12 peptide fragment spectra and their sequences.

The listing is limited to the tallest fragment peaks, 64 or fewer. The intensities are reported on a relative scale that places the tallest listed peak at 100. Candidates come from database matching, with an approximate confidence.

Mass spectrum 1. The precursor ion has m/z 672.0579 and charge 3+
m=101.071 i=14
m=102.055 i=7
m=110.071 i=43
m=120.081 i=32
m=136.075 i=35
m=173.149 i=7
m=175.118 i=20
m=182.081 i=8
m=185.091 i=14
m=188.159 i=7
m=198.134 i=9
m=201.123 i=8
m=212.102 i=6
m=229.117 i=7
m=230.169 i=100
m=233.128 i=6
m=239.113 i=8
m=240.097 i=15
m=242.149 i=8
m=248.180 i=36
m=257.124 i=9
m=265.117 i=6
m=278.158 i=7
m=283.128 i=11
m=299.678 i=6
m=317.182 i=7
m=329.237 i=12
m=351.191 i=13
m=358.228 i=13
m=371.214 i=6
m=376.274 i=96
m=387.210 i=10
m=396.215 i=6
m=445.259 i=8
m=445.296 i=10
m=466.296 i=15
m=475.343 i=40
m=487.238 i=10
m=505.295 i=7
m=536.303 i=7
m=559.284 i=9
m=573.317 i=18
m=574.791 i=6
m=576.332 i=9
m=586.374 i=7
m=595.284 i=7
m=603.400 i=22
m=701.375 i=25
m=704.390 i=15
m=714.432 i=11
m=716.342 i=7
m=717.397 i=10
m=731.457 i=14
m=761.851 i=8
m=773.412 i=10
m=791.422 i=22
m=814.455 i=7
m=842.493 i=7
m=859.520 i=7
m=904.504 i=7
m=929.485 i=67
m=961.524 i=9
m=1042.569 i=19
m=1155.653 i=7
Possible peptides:
#1 (+229.16)-QSQQLDLLQQQVK(+229.16) (confidence 0.99)
Fragment ions: 230.169: cleaved tag; 376.274: y1; 929.485: b6; 475.343: y2; 701.375: b4; 603.400: y3; 1042.569: b7; 573.317: b3; 731.457: y4; 101.071: immonium Q; 358.228: b1; 714.432: y4-NH3; 445.259: b2; 1155.653: b8; 814.455: b5; 586.374: y3-NH3; 842.493: y5-NH3; 859.520: y5

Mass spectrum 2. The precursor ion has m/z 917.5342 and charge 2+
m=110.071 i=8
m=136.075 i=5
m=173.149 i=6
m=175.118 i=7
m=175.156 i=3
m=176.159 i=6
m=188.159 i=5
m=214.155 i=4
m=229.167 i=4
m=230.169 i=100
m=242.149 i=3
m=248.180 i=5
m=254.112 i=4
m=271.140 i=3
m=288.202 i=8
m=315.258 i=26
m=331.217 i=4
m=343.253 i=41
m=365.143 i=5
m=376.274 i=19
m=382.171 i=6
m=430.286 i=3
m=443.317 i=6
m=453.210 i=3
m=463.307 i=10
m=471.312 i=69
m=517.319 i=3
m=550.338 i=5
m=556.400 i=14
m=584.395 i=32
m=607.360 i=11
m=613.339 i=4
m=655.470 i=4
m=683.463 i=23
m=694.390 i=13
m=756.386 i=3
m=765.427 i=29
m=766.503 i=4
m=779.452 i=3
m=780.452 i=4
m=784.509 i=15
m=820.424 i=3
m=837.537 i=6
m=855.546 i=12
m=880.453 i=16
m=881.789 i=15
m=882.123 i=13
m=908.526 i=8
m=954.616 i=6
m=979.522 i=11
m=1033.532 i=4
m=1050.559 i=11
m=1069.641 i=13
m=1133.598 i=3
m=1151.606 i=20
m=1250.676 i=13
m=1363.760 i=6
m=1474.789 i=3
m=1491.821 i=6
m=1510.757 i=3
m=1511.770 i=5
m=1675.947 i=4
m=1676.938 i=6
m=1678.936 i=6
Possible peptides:
#1 (+229.16)-IQIVTAVDASGSSK(+229.16) (confidence 0.99)
Fragment ions: 230.169: cleaved tag; 471.312: b2; 343.253: b1; 584.395: b3; 765.427: y6; 315.258: a1; 683.463: b4; 1151.606: y10; 376.274: y1; 880.453: y7; 784.509: b5; 556.400: a3; 694.390: y5; 1069.641: b8; 1250.676: y11; 855.546: b6; 607.360: y4; 979.522: y8; 1050.559: y9; 463.307: y2; 908.526: parent-H2O 2+; 1491.821: y13; 954.616: b7; 443.317: a2; 1363.760: y12; 837.537: b6-H2O; 550.338: y3; 766.503: b5-H2O; 1033.532: y9-NH3; 655.470: a4; 214.155: internal QI-CO; 242.149: internal QI; 1474.789: y13-NH3; 1133.598: y10-H2O

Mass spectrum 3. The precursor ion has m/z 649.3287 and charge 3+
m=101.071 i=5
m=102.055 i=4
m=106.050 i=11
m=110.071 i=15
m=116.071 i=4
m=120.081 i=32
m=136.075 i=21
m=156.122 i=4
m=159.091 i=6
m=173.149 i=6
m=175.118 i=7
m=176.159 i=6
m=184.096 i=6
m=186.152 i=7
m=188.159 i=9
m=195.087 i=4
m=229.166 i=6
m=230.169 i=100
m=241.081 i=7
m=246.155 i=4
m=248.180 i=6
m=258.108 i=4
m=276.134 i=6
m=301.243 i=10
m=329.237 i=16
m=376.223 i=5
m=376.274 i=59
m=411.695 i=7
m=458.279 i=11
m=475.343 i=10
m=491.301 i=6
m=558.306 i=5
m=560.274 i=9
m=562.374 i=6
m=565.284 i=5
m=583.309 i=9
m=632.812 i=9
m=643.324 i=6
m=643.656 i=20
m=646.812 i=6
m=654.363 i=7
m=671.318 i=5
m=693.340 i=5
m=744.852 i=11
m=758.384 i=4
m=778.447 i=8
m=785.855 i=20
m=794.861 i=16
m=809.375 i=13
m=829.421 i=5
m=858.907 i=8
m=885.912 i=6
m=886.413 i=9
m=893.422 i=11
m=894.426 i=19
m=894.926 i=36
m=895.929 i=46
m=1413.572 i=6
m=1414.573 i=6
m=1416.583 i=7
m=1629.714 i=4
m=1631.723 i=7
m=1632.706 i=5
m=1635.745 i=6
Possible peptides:
#1 (+229.16)-SM(+15.99)TQEAFQESSVK(+229.16) (confidence 0.90)
Fragment ions: 230.169: cleaved tag; 376.274: y1; 120.081: immonium F; 643.656: parent-NH3 3+; 893.422: b6; 475.343: y2; 778.447: y5; 562.374: y3; 643.324: parent-H2O 3+; 101.071: immonium Q; 829.421: b6-CH4SO; 565.284: b3; 693.340: b4; 102.055: immonium E; 758.384: b5-CH4SO

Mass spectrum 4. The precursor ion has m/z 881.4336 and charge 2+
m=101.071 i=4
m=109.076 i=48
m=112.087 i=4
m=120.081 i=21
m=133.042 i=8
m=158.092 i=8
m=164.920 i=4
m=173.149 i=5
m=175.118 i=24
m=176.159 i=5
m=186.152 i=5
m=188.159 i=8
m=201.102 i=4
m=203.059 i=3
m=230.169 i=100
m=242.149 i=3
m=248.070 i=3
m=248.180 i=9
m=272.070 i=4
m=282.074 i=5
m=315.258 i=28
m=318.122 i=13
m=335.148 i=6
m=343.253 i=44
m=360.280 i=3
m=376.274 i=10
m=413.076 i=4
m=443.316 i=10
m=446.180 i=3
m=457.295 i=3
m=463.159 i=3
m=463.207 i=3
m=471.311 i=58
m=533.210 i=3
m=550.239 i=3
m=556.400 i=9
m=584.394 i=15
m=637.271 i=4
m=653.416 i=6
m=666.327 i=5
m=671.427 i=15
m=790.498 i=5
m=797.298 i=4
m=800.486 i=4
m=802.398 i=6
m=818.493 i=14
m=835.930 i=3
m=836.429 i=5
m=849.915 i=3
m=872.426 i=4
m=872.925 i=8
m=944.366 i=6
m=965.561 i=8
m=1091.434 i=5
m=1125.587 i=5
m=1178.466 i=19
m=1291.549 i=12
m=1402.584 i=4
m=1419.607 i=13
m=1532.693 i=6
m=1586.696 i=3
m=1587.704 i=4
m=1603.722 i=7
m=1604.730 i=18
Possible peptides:
#1 (+229.16)-LQISFFC(+57.02)SSQC(+57.02)R (confidence 0.99)
Fragment ions: 230.169: cleaved tag; 471.311: b2; 343.253: b1; 315.258: a1; 175.118: y1; 120.081: immonium F; 1178.466: y9; 671.427: b4; 584.394: b3; 818.493: b5; 318.122: y2-NH3; 1419.607: y11; 1291.549: y10; 443.316: a2; 556.400: a3; 965.561: b6; 872.925: parent-NH3 2+; 133.042: immonium C(cam); 158.092: y1-NH3; 653.416: b4-H2O; 944.366: y7; 335.148: y2; 790.498: a5; 1091.434: y8; 1125.587: b7; 101.071: immonium Q; 800.486: b5-H2O; 797.298: y6; 872.426: parent-H2O 2+; 637.271: y5; 112.087: immonium R-NH3; 1402.584: y11-NH3; 550.239: y4; 446.180: y3-NH3; 463.207: y3; 242.149: internal QI; 248.070: internal C(+57.02)S; 463.159: internal C(+57.02)SSQ; 533.210: y4-NH3

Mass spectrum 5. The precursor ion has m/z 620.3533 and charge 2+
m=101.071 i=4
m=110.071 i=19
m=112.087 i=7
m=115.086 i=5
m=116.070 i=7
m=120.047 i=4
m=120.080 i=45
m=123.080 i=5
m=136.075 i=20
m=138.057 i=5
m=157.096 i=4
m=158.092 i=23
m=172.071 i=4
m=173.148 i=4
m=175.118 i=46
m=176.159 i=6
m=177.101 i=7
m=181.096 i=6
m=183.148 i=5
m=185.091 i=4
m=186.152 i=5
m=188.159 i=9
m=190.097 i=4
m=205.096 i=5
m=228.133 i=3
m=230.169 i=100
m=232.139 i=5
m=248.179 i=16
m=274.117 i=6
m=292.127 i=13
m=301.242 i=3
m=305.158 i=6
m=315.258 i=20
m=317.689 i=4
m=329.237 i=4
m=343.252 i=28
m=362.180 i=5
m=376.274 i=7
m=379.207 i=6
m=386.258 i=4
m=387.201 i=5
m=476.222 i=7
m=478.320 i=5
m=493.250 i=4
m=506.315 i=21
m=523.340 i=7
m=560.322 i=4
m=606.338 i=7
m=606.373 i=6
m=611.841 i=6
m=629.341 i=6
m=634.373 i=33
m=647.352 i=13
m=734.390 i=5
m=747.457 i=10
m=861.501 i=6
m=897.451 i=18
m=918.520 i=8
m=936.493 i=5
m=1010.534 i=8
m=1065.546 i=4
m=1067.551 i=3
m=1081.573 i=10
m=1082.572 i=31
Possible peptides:
#1 (+229.16)-LYQLNGFR (confidence 0.99)
Fragment ions: 230.169: cleaved tag; 175.118: y1; 120.080: immonium F; 634.373: b3; 343.252: b1; 158.092: y1-NH3; 506.315: b2; 315.258: a1; 136.075: immonium Y; 897.451: y7; 292.127: internal YQ; 747.457: b4; 918.520: b6; 112.087: immonium R-NH3; 177.101: internal GF-CO; 606.338: y5; 476.222: y4-NH3; 861.501: b5; 606.373: a3; 379.207: y3; 305.158: y2-NH3; 611.841: parent-NH3 2+; 734.390: y6; 362.180: y3-NH3; 205.096: internal GF; 478.320: a2; 493.250: y4; 101.071: immonium Q; 172.071: internal NG; 228.133: internal LN

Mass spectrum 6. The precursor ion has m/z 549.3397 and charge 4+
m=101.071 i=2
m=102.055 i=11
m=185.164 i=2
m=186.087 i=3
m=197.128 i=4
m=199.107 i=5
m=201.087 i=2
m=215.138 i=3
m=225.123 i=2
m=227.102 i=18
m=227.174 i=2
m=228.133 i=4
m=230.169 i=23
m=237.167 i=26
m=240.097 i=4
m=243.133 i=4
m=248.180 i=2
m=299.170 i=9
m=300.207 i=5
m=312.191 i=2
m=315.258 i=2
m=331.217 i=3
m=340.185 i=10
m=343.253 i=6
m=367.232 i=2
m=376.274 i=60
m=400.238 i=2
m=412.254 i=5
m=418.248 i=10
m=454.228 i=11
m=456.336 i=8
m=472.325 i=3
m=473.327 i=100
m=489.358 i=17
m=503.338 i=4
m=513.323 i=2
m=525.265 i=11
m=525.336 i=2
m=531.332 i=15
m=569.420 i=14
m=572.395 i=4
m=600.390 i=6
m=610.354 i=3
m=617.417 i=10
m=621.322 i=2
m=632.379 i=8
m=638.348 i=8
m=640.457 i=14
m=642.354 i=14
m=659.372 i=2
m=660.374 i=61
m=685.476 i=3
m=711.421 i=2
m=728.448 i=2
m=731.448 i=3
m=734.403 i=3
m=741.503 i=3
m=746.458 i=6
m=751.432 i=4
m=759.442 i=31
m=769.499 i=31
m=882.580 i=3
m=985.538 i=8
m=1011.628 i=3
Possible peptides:
#1 (+229.16)-TSLEVPEINALLLVPK(+229.16) (confidence 0.99)
Fragment ions: 473.327: y2; 660.374: b4; 376.274: y1; 759.442: b5; 237.167: y2 2+; 230.169: cleaved tag; 227.102: internal PE; 531.332: b3; 102.055: immonium E; 454.228: internal PEIN; 525.265: internal PEINA; 418.248: b2; 340.185: internal PEI; 299.170: internal INA; 632.379: a4; 638.348: internal PEINAL; 985.538: b7; 412.254: internal INAL; 199.107: internal PE-CO; 197.128: internal VP; 503.338: a3; 572.395: y3; 228.133: internal IN; 243.133: internal LE; 215.138: internal LE-CO; 331.217: b1; 685.476: y4; 731.448: a5; 186.087: internal NA; 225.123: internal LE-H2O; 513.323: b3-H2O; 400.238: b2-H2O; 227.174: internal LL

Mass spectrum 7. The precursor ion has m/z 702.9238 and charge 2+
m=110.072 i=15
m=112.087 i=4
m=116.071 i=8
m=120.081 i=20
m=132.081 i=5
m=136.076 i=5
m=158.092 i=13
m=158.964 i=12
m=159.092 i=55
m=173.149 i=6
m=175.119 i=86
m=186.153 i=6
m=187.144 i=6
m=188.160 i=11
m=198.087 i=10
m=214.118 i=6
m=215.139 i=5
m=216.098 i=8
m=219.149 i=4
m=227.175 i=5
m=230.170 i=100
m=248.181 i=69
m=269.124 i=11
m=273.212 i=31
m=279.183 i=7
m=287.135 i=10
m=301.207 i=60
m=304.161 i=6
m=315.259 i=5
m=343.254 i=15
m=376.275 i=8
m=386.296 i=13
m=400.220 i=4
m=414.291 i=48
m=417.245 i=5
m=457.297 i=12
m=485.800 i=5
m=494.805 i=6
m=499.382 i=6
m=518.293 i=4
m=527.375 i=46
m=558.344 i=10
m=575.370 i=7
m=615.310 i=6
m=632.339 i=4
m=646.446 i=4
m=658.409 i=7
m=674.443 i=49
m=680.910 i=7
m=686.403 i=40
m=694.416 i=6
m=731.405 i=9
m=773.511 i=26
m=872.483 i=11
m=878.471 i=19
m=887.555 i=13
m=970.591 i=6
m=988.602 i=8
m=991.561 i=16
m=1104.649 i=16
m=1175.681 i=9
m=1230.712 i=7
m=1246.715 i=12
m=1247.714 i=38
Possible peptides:
#1 (+229.16)-ALLFVNTLER (confidence 0.99)
Fragment ions: 230.170: cleaved tag; 175.119: y1; 301.207: b1; 674.443: b4; 414.291: b2; 527.375: b3; 273.212: a1; 773.511: b5; 120.081: immonium F; 878.471: y7; 1104.649: y9; 991.561: y8; 887.555: b6; 386.296: a2; 158.092: y1-NH3; 287.135: y2-NH3; 198.087: internal NT-H2O; 731.405: y6; 216.098: internal NT; 988.602: b7; 499.382: a3; 187.144: internal TL-CO; 214.118: internal VN; 970.591: b7-H2O; 304.161: y2; 694.416: parent-NH3 2+; 615.310: y5-NH3; 215.139: internal TL; 227.175: internal LL; 417.245: y3; 646.446: a4; 400.220: y3-NH3; 112.087: immonium R-NH3; 518.293: y4; 632.339: y5

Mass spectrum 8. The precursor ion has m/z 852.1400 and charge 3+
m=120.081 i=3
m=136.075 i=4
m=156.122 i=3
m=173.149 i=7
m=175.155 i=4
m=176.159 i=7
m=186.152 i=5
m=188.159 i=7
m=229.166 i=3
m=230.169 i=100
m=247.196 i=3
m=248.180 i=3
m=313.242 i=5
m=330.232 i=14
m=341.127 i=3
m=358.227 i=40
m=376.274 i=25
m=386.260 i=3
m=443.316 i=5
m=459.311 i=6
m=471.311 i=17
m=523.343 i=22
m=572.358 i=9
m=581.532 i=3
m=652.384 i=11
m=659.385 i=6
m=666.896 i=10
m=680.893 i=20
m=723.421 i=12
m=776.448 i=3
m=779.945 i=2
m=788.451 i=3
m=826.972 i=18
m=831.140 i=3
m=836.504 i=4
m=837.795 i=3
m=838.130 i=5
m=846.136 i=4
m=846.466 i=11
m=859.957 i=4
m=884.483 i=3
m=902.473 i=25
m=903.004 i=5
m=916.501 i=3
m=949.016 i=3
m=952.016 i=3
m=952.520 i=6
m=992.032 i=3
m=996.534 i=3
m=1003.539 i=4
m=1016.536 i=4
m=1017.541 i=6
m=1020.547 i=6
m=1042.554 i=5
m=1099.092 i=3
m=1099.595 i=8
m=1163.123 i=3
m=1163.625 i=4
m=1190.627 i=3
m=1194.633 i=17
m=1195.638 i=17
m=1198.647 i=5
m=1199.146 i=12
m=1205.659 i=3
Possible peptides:
#1 (+229.16)-QLTSQDTK(+229.16)PTC(+57.02)LAEFK(+229.16) (confidence 0.99)
Fragment ions: 230.169: cleaved tag; 358.227: b1; 902.473: b6; 376.274: y1; 523.343: y2; 680.893: b8 2+; 826.972: y10 2+; 1195.638: y8 isotope; 1194.633: y8; 471.311: b2; 330.232: a1; 723.421: y4; 846.466: parent-NH3 3+; 652.384: y3; 572.358: b3; 659.385: b4; 952.520: b13 2+ isotope; 459.311: internal TK(+229.16); 443.316: a2; 1042.554: y14 2+; 836.504: y5; 846.136: parent-H2O 3+; 859.957: b11 2+; 1016.536: b14 2+; 996.534: y6; 776.448: y9 2+; 952.016: b13 2+; 992.032: y13 2+; 916.501: b12 2+; 120.081: immonium F; 1099.092: y15 2+; 884.483: y11 2+; 779.945: b10 2+

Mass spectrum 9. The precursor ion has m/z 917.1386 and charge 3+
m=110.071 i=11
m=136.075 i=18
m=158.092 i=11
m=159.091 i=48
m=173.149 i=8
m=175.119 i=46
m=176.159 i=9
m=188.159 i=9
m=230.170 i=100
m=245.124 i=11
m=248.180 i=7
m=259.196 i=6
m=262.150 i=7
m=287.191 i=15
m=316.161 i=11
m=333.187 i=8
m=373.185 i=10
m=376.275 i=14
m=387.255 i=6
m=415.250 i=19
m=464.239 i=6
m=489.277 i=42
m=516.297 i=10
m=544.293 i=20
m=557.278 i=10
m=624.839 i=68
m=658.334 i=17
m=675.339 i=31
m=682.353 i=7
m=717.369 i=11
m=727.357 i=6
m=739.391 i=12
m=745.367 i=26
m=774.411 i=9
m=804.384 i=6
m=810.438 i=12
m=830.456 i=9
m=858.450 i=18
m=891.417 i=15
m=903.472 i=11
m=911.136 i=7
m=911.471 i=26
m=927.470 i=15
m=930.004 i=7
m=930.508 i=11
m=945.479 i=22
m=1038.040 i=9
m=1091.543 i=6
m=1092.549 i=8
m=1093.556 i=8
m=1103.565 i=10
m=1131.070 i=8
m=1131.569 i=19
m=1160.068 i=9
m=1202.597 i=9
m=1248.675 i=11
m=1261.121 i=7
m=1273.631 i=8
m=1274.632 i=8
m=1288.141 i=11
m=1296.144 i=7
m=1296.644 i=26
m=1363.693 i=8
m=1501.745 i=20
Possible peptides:
#1 (+229.16)-GQENSLSWAALDK(+229.16)SEGEGVASR (confidence 0.99)
Fragment ions: 230.170: cleaved tag; 624.839: y10 2+; 159.091: immonium W; 175.119: y1; 489.277: y5; 675.339: y7; 745.367: b5; 911.471: parent-NH3 3+; 945.479: b7; 544.293: b3; 1501.745: b12; 1131.569: b8; 415.250: b2; 858.450: b6; 658.334: b4; 287.191: b1; 891.417: y9; 927.470: b7-H2O; 930.508: b13 2+ isotope; 1288.141: b21 2+; 316.161: y3-NH3; 1248.675: y10; 158.092: y1-NH3; 717.369: a5; 245.124: y2-NH3; 516.297: a3; 1103.565: y19 2+; 1038.040: b15 2+; 1202.597: b9; 774.411: y13 2+; 830.456: a6; 1274.632: b10 isotope; 1363.693: y11; 1131.070: b17 2+; 333.187: y3; 1273.631: b10; 682.353: y11 2+; 911.136: parent-H2O 3+; 262.150: y2; 930.004: b13 2+; 259.196: a1; 387.255: a2; 727.357: b5-H2O; 804.384: y8

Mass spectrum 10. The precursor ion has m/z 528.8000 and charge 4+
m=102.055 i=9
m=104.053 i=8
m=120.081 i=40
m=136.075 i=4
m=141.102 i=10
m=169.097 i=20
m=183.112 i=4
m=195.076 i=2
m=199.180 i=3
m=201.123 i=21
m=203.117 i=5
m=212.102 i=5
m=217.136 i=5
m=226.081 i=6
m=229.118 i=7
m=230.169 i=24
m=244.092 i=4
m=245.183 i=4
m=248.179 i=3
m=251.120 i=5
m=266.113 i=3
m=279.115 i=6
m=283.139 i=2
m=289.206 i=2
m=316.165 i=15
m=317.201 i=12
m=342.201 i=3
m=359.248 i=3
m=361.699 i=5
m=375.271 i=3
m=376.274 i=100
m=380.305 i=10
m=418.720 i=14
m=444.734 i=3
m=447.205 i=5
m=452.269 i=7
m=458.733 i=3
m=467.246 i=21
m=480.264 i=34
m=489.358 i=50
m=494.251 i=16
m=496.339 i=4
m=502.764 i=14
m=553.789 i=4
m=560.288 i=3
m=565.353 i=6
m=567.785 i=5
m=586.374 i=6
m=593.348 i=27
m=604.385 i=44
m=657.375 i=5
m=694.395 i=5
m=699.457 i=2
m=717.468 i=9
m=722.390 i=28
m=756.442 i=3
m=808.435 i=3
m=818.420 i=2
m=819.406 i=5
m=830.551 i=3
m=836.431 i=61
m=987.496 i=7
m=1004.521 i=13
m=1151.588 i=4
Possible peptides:
#1 (+229.16)-SYLENPAFMLLDLK(+229.16) (confidence 0.99)
Fragment ions: 376.274: y1; 836.431: b5; 489.358: y2; 604.385: y3; 120.081: immonium F; 480.264: b2; 722.390: b4; 593.348: b3; 230.169: cleaved tag; 201.123: internal LD-CO; 169.097: internal PA; 316.165: internal PAF; 1004.521: b7; 317.201: b1; 141.102: internal PA-CO; 102.055: immonium E; 717.468: y4; 104.053: immonium M; 229.118: internal LD; 452.269: a2; 987.496: b7-NH3; 586.374: y3-H2O; 226.081: internal EN-H2O; 279.115: internal FM; 565.353: a3; 251.120: internal FM-CO; 819.406: b5-NH3; 212.102: internal NP; 447.205: internal PAFM; 694.395: a4; 244.092: internal EN; 245.183: y2 2+; 136.075: immonium Y; 1151.588: b8; 560.288: internal PAFML; 830.551: y5; 808.435: a5; 359.248: y1-NH3; 342.201: internal LLD; 289.206: a1; 283.139: internal NPA; 699.457: y4-H2O; 818.420: b5-H2O

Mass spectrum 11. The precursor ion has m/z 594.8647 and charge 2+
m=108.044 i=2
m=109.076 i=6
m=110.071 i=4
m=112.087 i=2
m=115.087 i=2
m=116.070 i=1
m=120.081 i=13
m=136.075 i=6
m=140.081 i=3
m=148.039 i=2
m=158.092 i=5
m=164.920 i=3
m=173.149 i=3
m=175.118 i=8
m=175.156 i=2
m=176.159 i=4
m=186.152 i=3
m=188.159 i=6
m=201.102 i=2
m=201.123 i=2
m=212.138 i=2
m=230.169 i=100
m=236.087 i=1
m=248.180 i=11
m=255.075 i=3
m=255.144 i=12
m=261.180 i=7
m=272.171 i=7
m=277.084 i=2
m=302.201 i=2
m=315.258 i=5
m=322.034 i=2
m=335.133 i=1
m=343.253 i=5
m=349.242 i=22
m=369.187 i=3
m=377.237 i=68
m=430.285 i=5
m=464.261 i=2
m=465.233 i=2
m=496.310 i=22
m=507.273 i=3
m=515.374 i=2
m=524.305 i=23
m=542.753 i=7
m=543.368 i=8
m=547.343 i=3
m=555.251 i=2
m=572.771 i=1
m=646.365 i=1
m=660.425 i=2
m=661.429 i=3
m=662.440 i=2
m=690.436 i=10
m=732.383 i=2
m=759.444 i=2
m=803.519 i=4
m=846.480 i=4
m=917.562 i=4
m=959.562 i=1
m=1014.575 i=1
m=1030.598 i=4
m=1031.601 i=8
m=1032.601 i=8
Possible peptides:
#1 (+229.16)-LSLFLNPR (confidence 0.99)
Fragment ions: 230.169: cleaved tag; 120.081: immonium F; 255.144: y2-NH3; 690.436: b4; 175.118: y1; 543.368: b3; 272.171: y2; 343.253: b1; 430.285: b2; 158.092: y1-NH3; 315.258: a1; 846.480: y7; 917.562: b6; 803.519: b5; 369.187: y3-NH3; 112.087: immonium R-NH3; 662.440: a4; 759.444: y6; 515.374: a3; 646.365: y5

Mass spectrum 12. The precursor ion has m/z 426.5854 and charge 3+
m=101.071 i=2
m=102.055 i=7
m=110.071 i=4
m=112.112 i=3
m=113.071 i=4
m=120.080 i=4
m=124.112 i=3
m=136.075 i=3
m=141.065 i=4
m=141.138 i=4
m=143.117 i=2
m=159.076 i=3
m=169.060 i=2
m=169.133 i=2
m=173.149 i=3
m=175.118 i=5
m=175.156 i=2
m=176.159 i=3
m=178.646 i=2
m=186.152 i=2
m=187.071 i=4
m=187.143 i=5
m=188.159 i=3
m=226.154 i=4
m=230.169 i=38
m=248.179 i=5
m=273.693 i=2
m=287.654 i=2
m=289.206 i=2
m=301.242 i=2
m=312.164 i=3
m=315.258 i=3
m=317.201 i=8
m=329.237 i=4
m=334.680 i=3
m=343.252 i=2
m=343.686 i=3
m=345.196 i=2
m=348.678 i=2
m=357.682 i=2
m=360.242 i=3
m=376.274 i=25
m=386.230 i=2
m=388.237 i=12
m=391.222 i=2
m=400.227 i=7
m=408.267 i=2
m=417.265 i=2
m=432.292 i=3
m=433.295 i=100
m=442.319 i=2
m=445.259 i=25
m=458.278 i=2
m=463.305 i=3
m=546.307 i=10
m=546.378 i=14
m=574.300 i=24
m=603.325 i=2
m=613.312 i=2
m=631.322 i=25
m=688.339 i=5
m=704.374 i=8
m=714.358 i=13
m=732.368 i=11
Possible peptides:
#1 (+229.16)-SAGEGTLGK(+229.16) (confidence 0.99)
Fragment ions: 433.295: y2; 230.169: cleaved tag; 376.274: y1; 631.322: b5; 445.259: b3; 574.300: b4; 546.378: y3; 714.358: b6-H2O; 388.237: b2; 732.368: b6; 546.307: a4; 704.374: a6; 317.201: b1; 102.055: immonium E; 141.065: internal GT-H2O; 187.071: internal GE; 360.242: a2; 159.076: internal GT; 289.206: a1; 603.325: a5; 169.060: internal GE-H2O; 613.312: b5-H2O; 417.265: a3; 273.693: y3 2+

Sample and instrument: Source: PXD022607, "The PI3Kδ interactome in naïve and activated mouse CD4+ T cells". Derived from Mus musculus. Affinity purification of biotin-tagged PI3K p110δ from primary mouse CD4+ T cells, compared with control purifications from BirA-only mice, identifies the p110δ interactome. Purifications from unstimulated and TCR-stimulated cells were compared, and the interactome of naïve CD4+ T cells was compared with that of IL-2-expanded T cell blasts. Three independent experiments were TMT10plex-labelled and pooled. Experimental condition: material: CD4+ T cell blasts; extract: streptavidin affinity purification; mixed: p110δ-AviTag vs control pull-down, unstimulated vs TCR-stimulated. Proteins were cut into peptides with trypsin. Recorded with HCD fragmentation (instrument: Q Exactive Plus).